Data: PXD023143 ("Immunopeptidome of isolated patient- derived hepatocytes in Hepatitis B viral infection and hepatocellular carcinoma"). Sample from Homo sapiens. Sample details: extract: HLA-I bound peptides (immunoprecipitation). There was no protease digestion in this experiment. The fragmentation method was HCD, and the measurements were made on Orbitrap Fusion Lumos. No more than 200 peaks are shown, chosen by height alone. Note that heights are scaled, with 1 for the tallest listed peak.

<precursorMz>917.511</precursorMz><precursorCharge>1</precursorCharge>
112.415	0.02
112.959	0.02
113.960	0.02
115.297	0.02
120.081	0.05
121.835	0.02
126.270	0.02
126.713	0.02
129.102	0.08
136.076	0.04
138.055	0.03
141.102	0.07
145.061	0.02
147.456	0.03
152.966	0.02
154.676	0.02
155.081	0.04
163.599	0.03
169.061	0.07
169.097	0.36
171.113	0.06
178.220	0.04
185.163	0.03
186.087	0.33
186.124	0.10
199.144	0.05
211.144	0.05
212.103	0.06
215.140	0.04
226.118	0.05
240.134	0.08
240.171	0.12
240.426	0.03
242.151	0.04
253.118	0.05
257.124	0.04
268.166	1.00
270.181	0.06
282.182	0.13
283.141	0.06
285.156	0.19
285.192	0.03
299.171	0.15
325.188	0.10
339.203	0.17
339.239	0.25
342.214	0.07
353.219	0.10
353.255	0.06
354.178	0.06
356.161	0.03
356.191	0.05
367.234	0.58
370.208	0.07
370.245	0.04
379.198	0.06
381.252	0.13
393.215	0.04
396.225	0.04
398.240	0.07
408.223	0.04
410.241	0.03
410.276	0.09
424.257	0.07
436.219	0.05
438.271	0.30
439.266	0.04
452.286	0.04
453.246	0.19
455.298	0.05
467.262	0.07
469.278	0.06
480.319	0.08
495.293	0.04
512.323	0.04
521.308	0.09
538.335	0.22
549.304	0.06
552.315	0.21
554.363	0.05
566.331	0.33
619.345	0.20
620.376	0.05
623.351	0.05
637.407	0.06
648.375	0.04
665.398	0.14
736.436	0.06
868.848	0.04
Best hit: GQLPAVVAY
Probability correct: 99%
Modifications: none | Elemental formula: C43H68N10O12 | Calculated mass: 916.5018 Da | Share of listed intensity explained: 22% | Source protein: NPC1-like intracellular cholesterol transporter 1 (NPC1L1, Q9UHC9) | Location: 148-156 | Protein's organism: Homo sapiens | Residues whose order the peaks leave open: G1-Q2
Peaks accounted for:
m/z 253.118: y2
m/z 619.345: y6
m/z 186.087: b2
m/z 299.171: b3
m/z 396.225: b4
m/z 467.262: b5
m/z 566.331: b6
m/z 665.398: b7
m/z 736.436: b8
m/z 379.198: b4-NH3
m/z 549.304: b6-NH3
m/z 648.375: b7-NH3
m/z 439.266: a5
m/z 538.335: a6
m/z 637.407: a7
m/z 136.076: imm. Y